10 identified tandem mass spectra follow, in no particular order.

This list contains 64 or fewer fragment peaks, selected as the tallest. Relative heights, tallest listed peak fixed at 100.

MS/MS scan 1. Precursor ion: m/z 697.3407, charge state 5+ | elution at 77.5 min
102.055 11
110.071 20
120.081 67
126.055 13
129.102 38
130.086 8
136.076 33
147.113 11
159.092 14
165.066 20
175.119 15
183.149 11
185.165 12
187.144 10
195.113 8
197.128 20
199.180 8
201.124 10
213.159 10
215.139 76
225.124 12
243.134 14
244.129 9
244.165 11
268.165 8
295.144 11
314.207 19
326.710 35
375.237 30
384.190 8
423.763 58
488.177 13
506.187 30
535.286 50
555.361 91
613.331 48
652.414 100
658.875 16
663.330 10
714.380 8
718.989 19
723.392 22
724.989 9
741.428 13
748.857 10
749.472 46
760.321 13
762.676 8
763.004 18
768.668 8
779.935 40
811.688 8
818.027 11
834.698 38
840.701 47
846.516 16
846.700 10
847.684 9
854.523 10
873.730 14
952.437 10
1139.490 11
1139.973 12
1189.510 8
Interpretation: EIDDEDEEKYRPPPAHHNMFSVPPPPILGR 90%
Precursor error: -1.5 ppm
What each peak is:
102.055 a1
110.071 H immonium
120.081 F immonium
136.076 Y immonium
175.119 y1
195.113 internal-PP
197.128 internal-VP
215.139 a2
225.124 b2-H2O
243.134 b2
326.710 y6++
375.237 y7++
423.763 y8++
555.361 y5
652.414 y6
724.989 b18+++
749.472 y7
760.321 b12++
768.668 b19+++
846.516 y8
846.700 b21+++
952.437 b16-H2O++

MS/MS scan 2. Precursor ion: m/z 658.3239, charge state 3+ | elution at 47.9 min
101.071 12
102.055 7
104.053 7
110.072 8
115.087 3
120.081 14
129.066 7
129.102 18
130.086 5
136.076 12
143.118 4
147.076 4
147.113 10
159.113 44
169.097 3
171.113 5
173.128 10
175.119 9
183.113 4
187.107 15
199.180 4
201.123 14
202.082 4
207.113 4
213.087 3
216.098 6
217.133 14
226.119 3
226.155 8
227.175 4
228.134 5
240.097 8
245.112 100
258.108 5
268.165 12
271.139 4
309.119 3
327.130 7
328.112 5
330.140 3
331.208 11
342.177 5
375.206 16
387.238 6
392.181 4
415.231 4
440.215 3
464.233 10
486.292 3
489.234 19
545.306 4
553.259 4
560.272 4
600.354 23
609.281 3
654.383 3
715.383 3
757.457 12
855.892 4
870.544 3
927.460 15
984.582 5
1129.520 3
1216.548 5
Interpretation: SVEQSLLSSDPDDPKPMK 90%
Precursor error: +2.0 ppm
What each peak is:
101.071 Q immonium
102.055 E immonium
104.053 M immonium
129.102 y1-H2O
130.086 y1-NH3
147.113 y1
159.113 a2
169.097 b2-H2O
187.107 b2
328.112 internal-DPD
375.206 y3
464.233 y8++
553.259 internal-PDDPK
600.354 y5
715.383 y6
927.460 y8
1129.520 y10
1216.548 y11

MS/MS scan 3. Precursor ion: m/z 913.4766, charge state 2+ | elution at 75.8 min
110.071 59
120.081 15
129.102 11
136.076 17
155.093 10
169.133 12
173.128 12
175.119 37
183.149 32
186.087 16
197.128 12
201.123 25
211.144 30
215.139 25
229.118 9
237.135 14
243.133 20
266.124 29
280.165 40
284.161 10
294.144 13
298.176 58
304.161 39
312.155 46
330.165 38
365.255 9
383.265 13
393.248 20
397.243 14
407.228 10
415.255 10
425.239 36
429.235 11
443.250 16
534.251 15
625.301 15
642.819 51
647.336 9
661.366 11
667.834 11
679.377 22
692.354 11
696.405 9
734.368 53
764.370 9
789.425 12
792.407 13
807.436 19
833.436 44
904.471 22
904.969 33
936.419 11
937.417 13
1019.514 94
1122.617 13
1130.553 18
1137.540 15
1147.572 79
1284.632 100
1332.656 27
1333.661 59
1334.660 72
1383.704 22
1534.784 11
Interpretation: ELSLVHQWVSLTEER 99%
Precursor error: +0.9 ppm
What each peak is:
110.071 H immonium
173.128 internal-LS-CO
175.119 y1
201.123 internal-LS
215.139 a2
237.135 internal-VH
243.133 b2
266.124 internal-HQ
304.161 y2
312.155 b3-H2O
330.165 b3
415.255 a4
425.239 b4-H2O
443.250 b4
534.251 y4
642.819 y10++
647.336 y5
661.366 b6-H2O
679.377 b6
692.354 y11++
734.368 y6
789.425 b7-H2O
792.407 y13++
807.436 b7
833.436 y7
904.471 precursor-H2O++
904.969 precursor-NH3++
1019.514 y8
1130.553 y9-NH3
1147.572 y9
1284.632 y10
1383.704 y11

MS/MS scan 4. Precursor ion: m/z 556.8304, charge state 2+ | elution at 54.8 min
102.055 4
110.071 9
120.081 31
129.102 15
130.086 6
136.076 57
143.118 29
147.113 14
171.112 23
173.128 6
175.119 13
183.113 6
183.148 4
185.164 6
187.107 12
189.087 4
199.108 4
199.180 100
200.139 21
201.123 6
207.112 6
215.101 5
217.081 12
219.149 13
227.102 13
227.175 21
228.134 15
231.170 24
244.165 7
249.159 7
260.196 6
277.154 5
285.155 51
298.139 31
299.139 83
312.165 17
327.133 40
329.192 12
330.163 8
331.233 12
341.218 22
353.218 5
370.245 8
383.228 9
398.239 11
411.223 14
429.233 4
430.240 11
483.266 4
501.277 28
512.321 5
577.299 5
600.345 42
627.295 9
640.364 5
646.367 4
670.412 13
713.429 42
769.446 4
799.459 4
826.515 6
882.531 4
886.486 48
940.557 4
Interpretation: LISEIPEALK 99%
Precursor error: -2.4 ppm
What each peak is:
102.055 E immonium
129.102 y1-H2O
130.086 y1-NH3
147.113 y1
199.180 a2
227.175 b2
260.196 y2
298.139 internal-PEA
330.163 internal-ISE
331.233 y3
411.223 internal-IPEA
670.412 y6
799.459 y7
886.486 y8

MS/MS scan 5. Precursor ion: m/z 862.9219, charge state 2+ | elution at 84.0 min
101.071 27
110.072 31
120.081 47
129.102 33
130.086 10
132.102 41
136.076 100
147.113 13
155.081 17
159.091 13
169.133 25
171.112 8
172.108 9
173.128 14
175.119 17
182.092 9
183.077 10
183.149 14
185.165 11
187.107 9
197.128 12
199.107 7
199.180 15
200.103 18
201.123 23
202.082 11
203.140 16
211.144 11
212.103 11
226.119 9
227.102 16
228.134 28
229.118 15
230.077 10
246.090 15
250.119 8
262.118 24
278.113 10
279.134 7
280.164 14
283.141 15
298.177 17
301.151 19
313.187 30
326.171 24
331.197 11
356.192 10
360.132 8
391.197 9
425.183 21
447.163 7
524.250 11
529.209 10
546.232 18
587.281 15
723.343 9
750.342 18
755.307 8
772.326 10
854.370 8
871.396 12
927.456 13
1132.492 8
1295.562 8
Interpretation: VSNMNPEVFNYVQAL 99%
Precursor error: +3.1 ppm
What each peak is:
101.071 Q immonium
120.081 F immonium
132.102 y1
136.076 Y immonium
187.107 b2
203.140 y2
283.141 b3-H2O
301.151 b3
313.187 y3-H2O
326.171 internal-PEV
331.197 y3
360.132 internal-NMN
391.197 internal-YVQ
425.183 internal-FNY
447.163 internal-SNMN
524.250 internal-VFNY
529.209 b5-NH3
546.232 b5
587.281 internal-PEVFN
750.342 internal-PEVFNY
755.307 b7-NH3
772.326 b7
854.370 b8-NH3
871.396 b8
1132.492 b10
1295.562 b11

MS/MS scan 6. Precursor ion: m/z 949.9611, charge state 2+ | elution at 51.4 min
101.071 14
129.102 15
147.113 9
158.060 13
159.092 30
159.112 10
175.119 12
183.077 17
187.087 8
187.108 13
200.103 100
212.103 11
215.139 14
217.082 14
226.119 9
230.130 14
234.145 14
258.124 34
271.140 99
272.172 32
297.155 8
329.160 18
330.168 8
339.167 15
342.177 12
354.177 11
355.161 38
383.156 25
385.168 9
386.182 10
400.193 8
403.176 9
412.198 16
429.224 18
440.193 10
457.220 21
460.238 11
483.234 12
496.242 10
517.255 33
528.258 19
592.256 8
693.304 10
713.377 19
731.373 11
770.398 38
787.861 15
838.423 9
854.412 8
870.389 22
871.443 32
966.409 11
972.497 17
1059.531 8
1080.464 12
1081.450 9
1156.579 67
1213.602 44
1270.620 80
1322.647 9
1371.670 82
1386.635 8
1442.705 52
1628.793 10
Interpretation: AQAWATGGPSTTGPVGGMPR 99%
Precursor error: -1.5 ppm
What each peak is:
101.071 Q immonium
159.092 W immonium
175.119 y1
183.077 b2-NH3
200.103 b2
212.103 internal-GGP
230.130 internal-AW-CO
258.124 internal-AW
271.140 b3
272.172 y2
329.160 internal-AWA
386.182 y3-NH3
429.224 a4
440.193 b4-NH3
457.220 b4
460.238 y4
517.255 y5
528.258 b5
713.377 y7
770.398 y8
854.412 y9-NH3
871.443 y9
972.497 y10
1059.531 y11
1156.579 y12
1213.602 y13
1270.620 y14
1371.670 y15
1442.705 y16
1628.793 y17

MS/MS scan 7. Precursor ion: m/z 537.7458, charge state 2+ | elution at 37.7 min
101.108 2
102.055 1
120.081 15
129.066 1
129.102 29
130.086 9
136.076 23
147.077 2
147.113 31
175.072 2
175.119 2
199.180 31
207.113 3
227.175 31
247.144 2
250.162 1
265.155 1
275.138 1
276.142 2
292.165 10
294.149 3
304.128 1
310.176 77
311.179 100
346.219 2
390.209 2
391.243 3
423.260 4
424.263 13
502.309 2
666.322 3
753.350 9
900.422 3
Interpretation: SSFSEFSQR 90%
Precursor error: -0.7 ppm
What each peak is:
102.055 E immonium
120.081 F immonium
147.077 a2
175.072 b2
175.119 y1
304.128 b3-H2O
390.209 y3
666.322 y5
753.350 y6
900.422 y7

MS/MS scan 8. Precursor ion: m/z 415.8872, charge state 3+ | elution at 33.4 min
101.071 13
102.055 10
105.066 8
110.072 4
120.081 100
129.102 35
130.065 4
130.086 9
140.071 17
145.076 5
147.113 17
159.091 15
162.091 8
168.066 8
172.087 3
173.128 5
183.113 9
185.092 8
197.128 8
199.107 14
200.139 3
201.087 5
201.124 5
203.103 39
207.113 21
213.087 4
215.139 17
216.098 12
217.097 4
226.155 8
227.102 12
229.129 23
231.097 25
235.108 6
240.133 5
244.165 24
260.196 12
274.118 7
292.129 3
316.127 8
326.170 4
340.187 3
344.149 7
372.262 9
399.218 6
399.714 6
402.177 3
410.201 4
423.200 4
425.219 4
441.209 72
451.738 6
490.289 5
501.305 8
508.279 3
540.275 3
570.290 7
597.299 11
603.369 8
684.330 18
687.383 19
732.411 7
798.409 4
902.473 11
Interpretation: TEISQWEKPK 99%
Precursor error: -0.3 ppm
What each peak is:
101.071 Q immonium
102.055 E immonium
129.102 y1-H2O
130.086 y1-NH3
147.113 y1
159.091 W immonium
203.103 a2
213.087 b2-H2O
226.155 y2-H2O
231.097 b2
244.165 y2
326.170 b3-H2O
372.262 y3
399.218 y6-H2O++
399.714 y6-NH3++
402.177 internal-SQW
451.738 y7++
501.305 y4
508.279 y8++
687.383 y5
798.409 y6-NH3
902.473 y7

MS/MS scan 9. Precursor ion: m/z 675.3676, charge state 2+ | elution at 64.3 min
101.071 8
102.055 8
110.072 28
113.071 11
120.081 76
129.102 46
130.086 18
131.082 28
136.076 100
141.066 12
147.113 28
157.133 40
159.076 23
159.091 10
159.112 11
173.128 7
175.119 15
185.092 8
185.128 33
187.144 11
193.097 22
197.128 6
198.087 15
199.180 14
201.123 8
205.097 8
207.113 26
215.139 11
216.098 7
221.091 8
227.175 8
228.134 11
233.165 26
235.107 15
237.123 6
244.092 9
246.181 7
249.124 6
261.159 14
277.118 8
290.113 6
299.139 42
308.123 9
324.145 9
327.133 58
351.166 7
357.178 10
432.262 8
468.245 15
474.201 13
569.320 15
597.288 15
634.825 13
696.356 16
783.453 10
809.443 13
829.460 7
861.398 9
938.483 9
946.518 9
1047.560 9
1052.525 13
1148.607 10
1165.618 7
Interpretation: ALLNELVETGYK 99%
Precursor error: -2.4 ppm
What each peak is:
102.055 E immonium
129.102 y1-H2O
130.086 y1-NH3
136.076 Y immonium
147.113 y1
157.133 a2
185.128 b2
357.178 internal-LNE
468.245 y4
597.288 y5
696.356 y6
809.443 y7
938.483 y8
1052.525 y9
1165.618 y10

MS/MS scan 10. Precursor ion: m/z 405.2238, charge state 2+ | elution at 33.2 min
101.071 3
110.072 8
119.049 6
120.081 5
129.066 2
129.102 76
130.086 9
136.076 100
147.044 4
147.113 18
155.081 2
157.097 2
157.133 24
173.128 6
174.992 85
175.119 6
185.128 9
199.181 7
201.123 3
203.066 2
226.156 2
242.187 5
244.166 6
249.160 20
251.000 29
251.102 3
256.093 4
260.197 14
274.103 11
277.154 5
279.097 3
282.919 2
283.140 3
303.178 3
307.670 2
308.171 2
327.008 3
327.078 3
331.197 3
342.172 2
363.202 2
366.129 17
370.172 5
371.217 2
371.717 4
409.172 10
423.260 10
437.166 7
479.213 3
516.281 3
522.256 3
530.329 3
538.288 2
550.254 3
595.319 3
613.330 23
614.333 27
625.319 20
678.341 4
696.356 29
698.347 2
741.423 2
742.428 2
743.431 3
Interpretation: IASDYLK 99%
Precursor error: -0.0 ppm
What each peak is:
129.102 y1-H2O
130.086 y1-NH3
136.076 Y immonium
147.113 y1
157.133 a2
185.128 b2
242.187 y2-H2O
244.166 a3
256.093 internal-ASD-H2O
260.197 y2
274.103 internal-ASD
366.129 internal-SDY
423.260 y3
437.166 internal-ASDY
479.213 internal-SDYL
522.256 a5
538.288 y4
550.254 b5
625.319 y5
678.341 y6-H2O
696.356 y6

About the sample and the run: The sample comes from Drosophila melanogaster. Digested with trypsin. Acquisition: HCD on Q Exactive.